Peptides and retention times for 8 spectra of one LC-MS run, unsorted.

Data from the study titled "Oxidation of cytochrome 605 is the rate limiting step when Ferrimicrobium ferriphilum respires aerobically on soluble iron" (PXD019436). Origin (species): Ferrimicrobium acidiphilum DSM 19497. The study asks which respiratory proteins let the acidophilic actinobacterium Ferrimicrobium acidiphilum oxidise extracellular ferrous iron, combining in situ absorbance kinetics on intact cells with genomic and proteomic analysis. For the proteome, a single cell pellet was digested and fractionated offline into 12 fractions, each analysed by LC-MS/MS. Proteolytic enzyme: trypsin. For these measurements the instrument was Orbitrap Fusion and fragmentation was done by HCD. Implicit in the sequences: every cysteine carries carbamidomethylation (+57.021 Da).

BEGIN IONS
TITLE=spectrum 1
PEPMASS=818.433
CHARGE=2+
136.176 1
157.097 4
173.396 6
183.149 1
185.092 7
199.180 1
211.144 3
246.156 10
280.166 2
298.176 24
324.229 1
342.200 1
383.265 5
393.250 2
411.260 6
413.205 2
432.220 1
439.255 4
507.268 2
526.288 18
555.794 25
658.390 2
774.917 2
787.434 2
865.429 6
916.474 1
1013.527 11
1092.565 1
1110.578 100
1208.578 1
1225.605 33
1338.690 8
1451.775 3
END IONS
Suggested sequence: SPLIDPPEELIADAR
Estimated confidence: near certain
Peak identities:
157.097  a2
183.149  int PL-CO
185.092  b2
211.144  int PL
246.156  y2
280.166  b3-H2O
298.176  b3
324.229  int PLI
342.200  int LID
383.265  a4
393.250  b4-H2O
411.260  b4
432.220  y4
439.255  int PLID
507.268  y9(2+)
526.288  b5
555.794  y10(2+)
658.390  y6
774.917  y14(2+)
787.434  y7
916.474  y8
1013.527  y9
1092.565  y10-H2O
1110.578  y10
1208.578  y11-NH3
1225.605  y11
1338.690  y12
1451.775  y13
Eluted at 38.4 min

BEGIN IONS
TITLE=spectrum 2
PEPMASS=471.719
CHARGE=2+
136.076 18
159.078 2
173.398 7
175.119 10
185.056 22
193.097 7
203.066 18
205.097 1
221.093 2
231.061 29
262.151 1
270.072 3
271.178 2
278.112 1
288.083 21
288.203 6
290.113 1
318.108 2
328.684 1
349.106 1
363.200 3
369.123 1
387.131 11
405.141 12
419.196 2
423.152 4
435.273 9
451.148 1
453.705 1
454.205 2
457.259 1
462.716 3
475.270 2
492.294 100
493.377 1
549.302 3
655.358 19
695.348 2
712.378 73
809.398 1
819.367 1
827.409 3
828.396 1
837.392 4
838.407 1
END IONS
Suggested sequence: DDGYGFLR
Estimated confidence: near certain
Peak identities:
136.076  imm. Y
175.119  y1
193.097  int GY-CO
203.066  a2
205.097  int GF
221.093  int GY
231.061  b2
270.072  b3-H2O
271.178  y2-NH3
278.112  int GYG
288.083  b3
288.203  y2
423.152  a4
435.273  y3
451.148  b4
462.716  precursor-H2O(2+)
475.270  y4-NH3
492.294  y4
655.358  y5
695.348  y6-NH3
712.378  y6
809.398  y7-H2O
827.409  y7
Eluted at 32.0 min

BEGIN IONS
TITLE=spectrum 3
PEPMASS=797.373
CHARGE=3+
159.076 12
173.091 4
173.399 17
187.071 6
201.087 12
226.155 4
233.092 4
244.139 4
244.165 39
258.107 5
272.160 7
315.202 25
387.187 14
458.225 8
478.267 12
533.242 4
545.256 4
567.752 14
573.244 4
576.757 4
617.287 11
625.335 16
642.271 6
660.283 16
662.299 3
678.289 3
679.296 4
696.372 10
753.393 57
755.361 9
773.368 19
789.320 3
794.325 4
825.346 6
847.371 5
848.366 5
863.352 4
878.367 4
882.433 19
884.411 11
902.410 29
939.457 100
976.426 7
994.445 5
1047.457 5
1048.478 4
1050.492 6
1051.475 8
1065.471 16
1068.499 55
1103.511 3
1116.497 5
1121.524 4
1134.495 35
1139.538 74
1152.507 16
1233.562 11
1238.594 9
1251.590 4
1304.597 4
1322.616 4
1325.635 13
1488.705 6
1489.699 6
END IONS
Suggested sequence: SALDASDIEYSVAEGEGAFYAPK
Estimated confidence: near certain
Peak identities:
159.076  b2
173.091  int AE-CO
187.071  int DA
201.087  int AE
226.155  y2-H2O
244.165  y2
258.107  int AEG
272.160  b3
315.202  y3
387.187  b4
458.225  b5
478.267  y4
545.256  b6
625.335  y5
642.271  b7-H2O
660.283  b7
696.372  y6
753.393  y7
755.361  b8-H2O
773.368  b8
882.433  y8
902.410  b9
939.457  y9
1047.457  b10-H2O
1050.492  y10-H2O
1051.475  y10-NH3
1065.471  b10
1068.499  y10
1121.524  y11-H2O
1134.495  b11-H2O
1139.538  y11
1152.507  b11
1233.562  b12-H2O
1304.597  b13-H2O
1322.616  b13
1325.635  y13
1488.705  y14
1489.699  y14 isotope
Eluted at 40.6 min

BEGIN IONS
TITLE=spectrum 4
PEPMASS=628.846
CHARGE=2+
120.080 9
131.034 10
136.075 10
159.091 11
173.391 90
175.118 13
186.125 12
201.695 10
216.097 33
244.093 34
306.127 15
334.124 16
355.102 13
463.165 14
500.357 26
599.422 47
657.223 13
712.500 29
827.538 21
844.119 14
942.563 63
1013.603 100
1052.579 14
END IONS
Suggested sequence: NEADDIVLLVR
Estimated confidence: near certain
Peak identities:
175.118  y1
216.097  a2
244.093  b2
500.357  y4
599.422  y5
712.500  y6
827.538  y7
942.563  y8
1013.603  y9
Eluted at 37.4 min

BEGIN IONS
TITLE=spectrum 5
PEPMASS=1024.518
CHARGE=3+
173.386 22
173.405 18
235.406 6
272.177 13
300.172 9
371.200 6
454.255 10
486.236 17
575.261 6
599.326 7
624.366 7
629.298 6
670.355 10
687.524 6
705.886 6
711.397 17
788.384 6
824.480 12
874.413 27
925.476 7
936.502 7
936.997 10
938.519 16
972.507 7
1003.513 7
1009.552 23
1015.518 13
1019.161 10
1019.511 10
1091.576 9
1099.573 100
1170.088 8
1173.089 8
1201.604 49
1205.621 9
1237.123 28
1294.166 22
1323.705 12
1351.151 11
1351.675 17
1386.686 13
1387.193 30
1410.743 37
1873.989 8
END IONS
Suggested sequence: WLADLAGM[+15.9949]PASAGGTFVSGGSLANLSGLHAAR
Estimated confidence: near certain
Peak identities:
272.177  a2
300.172  b2
454.255  y4
486.236  b4
599.326  b5
624.366  y6
670.355  b6
705.886  y15(2+)
711.397  y7
824.480  y8
874.413  b8
936.502  y20(2+)
936.997  y20(2+) isotope
938.519  y9
1009.552  y10
1015.518  y22(2+)
1099.573  y24(2+)
1173.089  y25(2+)
1201.604  y26(2+)
1237.123  y27(2+)
1323.705  y14
1351.151  y29(2+)
1351.675  b15-CH4SO
1386.686  y30(2+)
1387.193  y30(2+) isotope
1410.743  y15
Eluted at 40.3 min

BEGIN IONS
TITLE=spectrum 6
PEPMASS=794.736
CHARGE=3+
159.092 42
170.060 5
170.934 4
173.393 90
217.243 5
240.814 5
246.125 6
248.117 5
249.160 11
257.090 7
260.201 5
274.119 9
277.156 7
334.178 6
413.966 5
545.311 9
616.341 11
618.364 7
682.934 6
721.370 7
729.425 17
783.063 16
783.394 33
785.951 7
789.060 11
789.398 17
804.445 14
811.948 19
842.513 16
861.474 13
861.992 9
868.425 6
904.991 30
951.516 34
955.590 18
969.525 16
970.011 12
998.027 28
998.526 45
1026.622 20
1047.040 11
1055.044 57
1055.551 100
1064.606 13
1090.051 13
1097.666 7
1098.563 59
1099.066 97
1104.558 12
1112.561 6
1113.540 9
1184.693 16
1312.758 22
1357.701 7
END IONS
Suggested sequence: WSNGESVTSRDVIFWMNLLK
Estimated confidence: near certain
Peak identities:
159.092  imm. W
246.125  a2
260.201  y2
274.119  b2
618.364  y5
789.060  precursor-NH3(3+)
789.398  precursor-NH3(3+) isotope
804.445  y6
811.948  y13(2+)
861.474  y14(2+)
904.991  y15(2+)
951.516  y7
969.525  y16(2+)
998.027  y17(2+)
998.526  y17(2+) isotope
1055.044  y18(2+)
1055.551  y18(2+) isotope
1064.606  y8
1090.051  y19-NH3(2+)
1098.563  y19(2+)
1099.066  y19(2+) isotope
Eluted at 47.5 min

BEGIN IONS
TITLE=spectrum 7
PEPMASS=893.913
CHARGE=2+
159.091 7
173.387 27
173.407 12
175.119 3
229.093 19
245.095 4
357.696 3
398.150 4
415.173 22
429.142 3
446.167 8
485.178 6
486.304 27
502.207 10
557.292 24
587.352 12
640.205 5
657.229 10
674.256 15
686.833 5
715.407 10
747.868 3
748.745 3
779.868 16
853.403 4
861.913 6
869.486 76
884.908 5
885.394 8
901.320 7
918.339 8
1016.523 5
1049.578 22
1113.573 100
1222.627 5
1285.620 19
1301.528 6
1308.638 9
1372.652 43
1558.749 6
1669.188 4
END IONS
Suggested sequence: NNWSGDPM[+15.9949]PGGATPTLR
Estimated confidence: near certain
Peak identities:
159.091  imm. W
175.119  y1
229.093  b2
245.095  int PM[+15.9949]
398.150  b3-NH3
415.173  b3
446.167  int WSGD
485.178  b4-NH3
486.304  y4
502.207  b4
557.292  y11(2+)
587.352  y5
657.229  b6-NH3
674.256  b6
686.833  y14(2+)
715.407  y7
747.868  y15-CH4SO(2+)
779.868  y15(2+)
861.913  precursor-CH4SO(2+)
869.486  y9
884.908  precursor-H2O(2+)
885.394  precursor-NH3(2+)
901.320  b8-NH3
918.339  b8
1016.523  y10
1049.578  y11-CH4SO
1113.573  y11
1285.620  y13
1301.528  b13
1372.652  y14
1558.749  y15
Eluted at 27.6 min

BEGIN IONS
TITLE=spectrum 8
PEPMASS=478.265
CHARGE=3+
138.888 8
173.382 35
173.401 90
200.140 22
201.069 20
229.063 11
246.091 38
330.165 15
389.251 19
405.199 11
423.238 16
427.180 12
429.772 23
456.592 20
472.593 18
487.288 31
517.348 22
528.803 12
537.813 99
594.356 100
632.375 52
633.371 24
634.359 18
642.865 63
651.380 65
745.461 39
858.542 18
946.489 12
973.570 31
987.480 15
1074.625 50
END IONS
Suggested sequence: MNLTDLLDKLTR
Estimated confidence: near certain
Peak identities:
229.063  b2-NH3
246.091  b2
330.165  int LTD
389.251  y3
429.772  y7(2+)
472.593  precursor-NH3(3+)
487.288  y8(2+)
517.348  y4
528.803  y9-H2O(2+)
537.813  y9(2+)
594.356  y10(2+)
632.375  y5
642.865  y11-NH3(2+)
651.380  y11(2+)
745.461  y6
858.542  y7
973.570  y8
1074.625  y9
Eluted at 43.4 min